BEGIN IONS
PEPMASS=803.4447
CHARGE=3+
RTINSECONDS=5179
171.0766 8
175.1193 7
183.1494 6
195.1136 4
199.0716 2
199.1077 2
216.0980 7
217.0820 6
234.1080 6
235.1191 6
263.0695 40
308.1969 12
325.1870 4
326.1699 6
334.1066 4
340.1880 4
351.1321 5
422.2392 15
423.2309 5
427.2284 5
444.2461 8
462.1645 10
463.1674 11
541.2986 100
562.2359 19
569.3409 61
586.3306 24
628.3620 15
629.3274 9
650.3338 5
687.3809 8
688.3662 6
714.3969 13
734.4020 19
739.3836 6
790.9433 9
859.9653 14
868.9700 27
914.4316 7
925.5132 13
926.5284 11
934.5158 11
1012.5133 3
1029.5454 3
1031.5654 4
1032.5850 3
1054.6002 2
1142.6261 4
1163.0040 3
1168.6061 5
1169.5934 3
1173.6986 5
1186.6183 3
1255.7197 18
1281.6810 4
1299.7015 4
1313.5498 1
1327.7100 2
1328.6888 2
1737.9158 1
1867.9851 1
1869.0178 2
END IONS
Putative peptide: LARLDPHPELLPDLSSLPPINT (prob. 90%)
Elemental formula: C109H178N28O33
Calculated mass: 2407.3111 Da
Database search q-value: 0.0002
Species: Mus musculus
Residues the ladder does not order: L1-D5, P6-E9, P12-D13, S15-L17, N21-T22
Peak labels: PP internal (195.11) | y2-H2O (216.10) | y2-NH3 (217.08) | y2 (234.11) | PH internal (235.12) | LPP internal (308.20) | b6-NH3^2+ (325.19) | LDP internal (326.17) | PEL internal (340.19) | PPIN internal (422.24) | y4 (444.25) | y5 (541.30) | b5 (569.34) | b11^2+ (628.36) | PHPELL internal (687.38) | b13^2+ (734.40) | b14^2+ (790.94) | b16-H2O^2+ (868.97) | b17-H2O^2+ (925.51) | b17^2+ (934.52) | b9-NH3 (1012.51) | b9 (1029.55) | b19^2+ (1031.57) | b10 (1142.63) | b11 (1255.72) | b16-NH3 (1737.92)

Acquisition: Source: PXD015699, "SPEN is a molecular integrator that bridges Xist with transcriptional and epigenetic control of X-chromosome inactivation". Sample source (organism): Mus musculus. Recorded for this sample: material: nuclear extract; extract: GFP-trap immunoprecipitate. Digestion protease: trypsin. Which instrument and fragmentation? Q Exactive HF-X and HCD.